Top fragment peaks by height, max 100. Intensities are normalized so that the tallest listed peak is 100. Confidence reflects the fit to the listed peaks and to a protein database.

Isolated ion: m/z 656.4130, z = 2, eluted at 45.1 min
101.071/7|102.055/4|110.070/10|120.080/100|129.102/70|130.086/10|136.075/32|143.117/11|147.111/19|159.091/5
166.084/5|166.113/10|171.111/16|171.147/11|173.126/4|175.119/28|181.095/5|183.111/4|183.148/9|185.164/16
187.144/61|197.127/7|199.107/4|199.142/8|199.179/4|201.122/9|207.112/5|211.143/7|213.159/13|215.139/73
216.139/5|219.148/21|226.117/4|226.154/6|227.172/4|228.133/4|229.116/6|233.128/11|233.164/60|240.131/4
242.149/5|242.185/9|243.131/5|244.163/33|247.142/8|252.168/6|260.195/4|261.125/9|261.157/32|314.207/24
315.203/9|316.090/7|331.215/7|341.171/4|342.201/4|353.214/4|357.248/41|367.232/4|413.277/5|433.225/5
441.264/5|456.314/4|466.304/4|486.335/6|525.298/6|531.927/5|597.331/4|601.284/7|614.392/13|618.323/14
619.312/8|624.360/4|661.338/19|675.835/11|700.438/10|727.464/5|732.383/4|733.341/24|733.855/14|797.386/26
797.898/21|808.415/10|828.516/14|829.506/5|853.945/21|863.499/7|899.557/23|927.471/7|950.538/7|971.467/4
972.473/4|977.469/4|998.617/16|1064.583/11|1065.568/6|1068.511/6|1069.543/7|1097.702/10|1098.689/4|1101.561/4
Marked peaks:
147.111	y(1)
260.195	y(2)
357.248	y(3)
456.314	y(4)
614.392	y(6)
727.464	y(7)
828.516	y(8)
899.557	y(9)
998.617	y(10)
1097.702	y(11)
215.139	b(2)
314.207	b(3)
413.277	b(4)
129.102	y(1)-H2O
130.086	y(1)-NH3
242.185	y(2)-H2O
197.127	b(2)-H2O
466.304	b(5)-H2O
187.144	a(2)
Interpretation: TLVVATIGTVPIK - 99%
Elemental formula: C61H110N14O17 | Monoisotopic mass: 1310.8173 Da | Explained intensity: 32% | Precursor neutral mass: 1310.811 Da

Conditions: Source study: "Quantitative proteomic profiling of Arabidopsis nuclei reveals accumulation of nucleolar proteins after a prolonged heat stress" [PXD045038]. Material from Arabidopsis thaliana was analysed. Sample details: strain: Col-0; material: seedling nuclei; time: 15-day-old seedlings; medium: MS medium with 1% sucrose; extract: nuclear protein extract. The protease here was trypsin. The instrument in this experiment was Q Exactive Plus.